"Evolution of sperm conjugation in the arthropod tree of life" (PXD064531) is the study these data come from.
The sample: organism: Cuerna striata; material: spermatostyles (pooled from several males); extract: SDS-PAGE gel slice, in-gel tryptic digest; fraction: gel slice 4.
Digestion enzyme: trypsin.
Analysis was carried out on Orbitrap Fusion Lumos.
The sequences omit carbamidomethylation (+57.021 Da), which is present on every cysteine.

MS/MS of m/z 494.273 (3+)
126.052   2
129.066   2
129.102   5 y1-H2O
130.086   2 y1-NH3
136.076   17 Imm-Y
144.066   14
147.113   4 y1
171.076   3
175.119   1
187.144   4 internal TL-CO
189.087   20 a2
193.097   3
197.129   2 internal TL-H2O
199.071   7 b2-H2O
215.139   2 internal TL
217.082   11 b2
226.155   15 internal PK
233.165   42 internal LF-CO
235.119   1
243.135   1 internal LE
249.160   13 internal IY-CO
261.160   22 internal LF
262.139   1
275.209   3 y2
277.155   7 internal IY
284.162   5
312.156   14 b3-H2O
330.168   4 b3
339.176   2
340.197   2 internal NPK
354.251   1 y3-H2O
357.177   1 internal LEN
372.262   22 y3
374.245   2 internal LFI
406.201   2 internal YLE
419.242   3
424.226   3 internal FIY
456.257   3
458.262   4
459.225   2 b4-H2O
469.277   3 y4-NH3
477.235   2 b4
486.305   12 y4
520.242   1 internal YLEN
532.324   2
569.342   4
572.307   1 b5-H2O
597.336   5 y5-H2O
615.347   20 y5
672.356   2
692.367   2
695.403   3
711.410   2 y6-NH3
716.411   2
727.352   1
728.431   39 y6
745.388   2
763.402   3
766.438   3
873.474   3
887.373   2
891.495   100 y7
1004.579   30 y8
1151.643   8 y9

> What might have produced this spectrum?
DTLFIYLENPKK (prob. 0.99)